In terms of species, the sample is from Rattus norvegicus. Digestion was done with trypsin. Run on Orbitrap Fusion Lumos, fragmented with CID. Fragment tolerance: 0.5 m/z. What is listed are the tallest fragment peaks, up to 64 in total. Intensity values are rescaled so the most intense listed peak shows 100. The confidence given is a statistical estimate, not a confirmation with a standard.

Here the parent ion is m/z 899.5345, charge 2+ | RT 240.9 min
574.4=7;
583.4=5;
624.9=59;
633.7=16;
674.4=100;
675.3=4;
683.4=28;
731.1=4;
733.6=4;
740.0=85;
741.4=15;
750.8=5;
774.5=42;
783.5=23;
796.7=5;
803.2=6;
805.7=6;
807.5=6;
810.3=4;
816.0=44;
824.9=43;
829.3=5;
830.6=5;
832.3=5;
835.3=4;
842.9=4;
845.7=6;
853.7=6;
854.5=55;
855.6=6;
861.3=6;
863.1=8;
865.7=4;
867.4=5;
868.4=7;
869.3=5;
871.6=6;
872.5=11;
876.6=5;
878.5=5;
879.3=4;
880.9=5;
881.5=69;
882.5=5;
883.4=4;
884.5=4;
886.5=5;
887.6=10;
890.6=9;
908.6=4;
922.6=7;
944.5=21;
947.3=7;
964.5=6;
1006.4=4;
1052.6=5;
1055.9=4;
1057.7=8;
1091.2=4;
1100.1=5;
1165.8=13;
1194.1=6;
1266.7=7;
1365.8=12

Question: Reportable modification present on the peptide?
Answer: Yes, this peptide has a TMT 6/10/11-plex tag on the N-terminus.

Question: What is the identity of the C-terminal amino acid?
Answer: The residue is leucine or isoleucine (L/I).

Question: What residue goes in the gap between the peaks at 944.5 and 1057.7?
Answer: Subtraction gives 113.2, which matches the residue mass of leucine or isoleucine (L/I) (113.1).

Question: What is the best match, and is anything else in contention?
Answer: (tmt)-HNFILPTLTVLSTL - high, 99%

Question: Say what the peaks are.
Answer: 633.7 [b9++ or y6], 683.4 [b10++], 740.0 [b11++], 741.4 [b4], 783.5 [b12++], 854.5 [b5], 855.6 [b5 iso1], 890.6 [prec-H2O++], 944.5 [y9], 1052.6 [b7], 1057.7 [y10], 1165.8 [b8], 1266.7 [b9], 1365.8 [b10]